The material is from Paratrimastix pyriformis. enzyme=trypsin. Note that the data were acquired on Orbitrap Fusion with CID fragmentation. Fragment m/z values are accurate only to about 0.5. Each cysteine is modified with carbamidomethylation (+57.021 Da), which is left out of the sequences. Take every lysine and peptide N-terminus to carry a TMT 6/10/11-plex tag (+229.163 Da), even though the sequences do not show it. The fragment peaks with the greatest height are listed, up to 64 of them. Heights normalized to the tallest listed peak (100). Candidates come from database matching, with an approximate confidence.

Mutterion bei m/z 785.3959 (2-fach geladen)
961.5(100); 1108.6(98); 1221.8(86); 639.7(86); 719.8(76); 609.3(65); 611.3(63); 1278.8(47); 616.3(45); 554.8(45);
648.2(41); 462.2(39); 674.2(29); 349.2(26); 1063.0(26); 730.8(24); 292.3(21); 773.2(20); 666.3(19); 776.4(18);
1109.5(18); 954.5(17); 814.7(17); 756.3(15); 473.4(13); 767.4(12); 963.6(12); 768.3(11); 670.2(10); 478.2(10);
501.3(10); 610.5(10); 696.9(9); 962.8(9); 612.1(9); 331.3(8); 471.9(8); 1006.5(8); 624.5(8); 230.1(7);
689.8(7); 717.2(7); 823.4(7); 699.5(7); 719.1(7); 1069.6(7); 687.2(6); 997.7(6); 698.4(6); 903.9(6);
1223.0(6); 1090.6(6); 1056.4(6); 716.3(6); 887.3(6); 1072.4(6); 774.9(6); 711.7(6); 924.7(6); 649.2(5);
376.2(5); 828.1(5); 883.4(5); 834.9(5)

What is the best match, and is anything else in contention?
  AEADPTFFLGCL: 99%

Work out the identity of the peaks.
292.3	y2
349.2	y3
462.2	y4
473.4	a3
501.3	b3
609.3	y5
610.5	y5 M+1
616.3	b4
756.3	y6
776.4	prec-H2O^2
954.5	y8
961.5	b7
1069.6	y9
1090.6	b8-H2O
1108.6	b8
1109.5	b8 M+1
1221.8	b9
1278.8	b10

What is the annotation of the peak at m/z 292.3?
It is y2 at m/z 292.3: the last 2 residues (CL), charge 1+.

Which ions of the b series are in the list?
b3, b4, b7, b8, b9 and b10.

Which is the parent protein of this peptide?
HECT E3 ubiquitin ligase (PAPYR_11101, A0ABQ8U8Q8), residues 3281 to 3292.

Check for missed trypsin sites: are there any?
None present.